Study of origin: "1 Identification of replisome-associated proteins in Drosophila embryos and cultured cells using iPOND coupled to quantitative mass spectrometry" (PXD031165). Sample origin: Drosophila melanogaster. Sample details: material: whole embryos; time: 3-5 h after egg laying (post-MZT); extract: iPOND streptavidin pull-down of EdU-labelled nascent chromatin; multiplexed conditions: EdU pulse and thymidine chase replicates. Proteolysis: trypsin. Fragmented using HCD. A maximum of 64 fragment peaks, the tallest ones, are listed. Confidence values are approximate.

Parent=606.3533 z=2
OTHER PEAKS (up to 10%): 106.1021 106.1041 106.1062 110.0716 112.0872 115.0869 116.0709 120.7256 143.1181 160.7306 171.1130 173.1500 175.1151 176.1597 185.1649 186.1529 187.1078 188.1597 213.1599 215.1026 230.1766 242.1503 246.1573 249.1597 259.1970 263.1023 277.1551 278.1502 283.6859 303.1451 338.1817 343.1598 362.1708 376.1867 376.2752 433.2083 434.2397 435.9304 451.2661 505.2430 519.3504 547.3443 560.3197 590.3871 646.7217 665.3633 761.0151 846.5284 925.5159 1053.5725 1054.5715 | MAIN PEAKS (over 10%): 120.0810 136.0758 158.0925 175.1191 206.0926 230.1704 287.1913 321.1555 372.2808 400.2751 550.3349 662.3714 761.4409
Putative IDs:
1. (tmt)-GIFDVLYR | 99%
Mods: a TMT 6/10/11-plex tag on the N-terminus
Elemental formula: C55[13C]4H91N12[15N]O14
Share of listed intensity explained: 79%
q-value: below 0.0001
Order taken from the database: none
Interpreted peaks: 175.1191 y1; 338.1817 y2; 451.2661 y3; 550.3349 y4; 665.3633 y5; 925.5159 y7; 287.1913 b1; 400.2751 b2; 547.3443 b3; 662.3714 b4; 761.4409 b5; 158.0925 y1-NH3; 321.1555 y2-NH3; 434.2397 y3-NH3; 259.1970 a1; 372.2808 a2; 519.3504 a3; 185.1649 int(VL-CO); 187.1078 int(DV-CO); 213.1599 int(VL); 215.1026 int(DV); 249.1597 int(LY-CO); 263.1023 int(FD); 277.1551 int(LY); 362.1708 int(FDV); 376.1867 int(IFD); 112.0872 imm R-NH3; 120.0810 imm F; 136.0758 imm Y; 230.1704 tag ion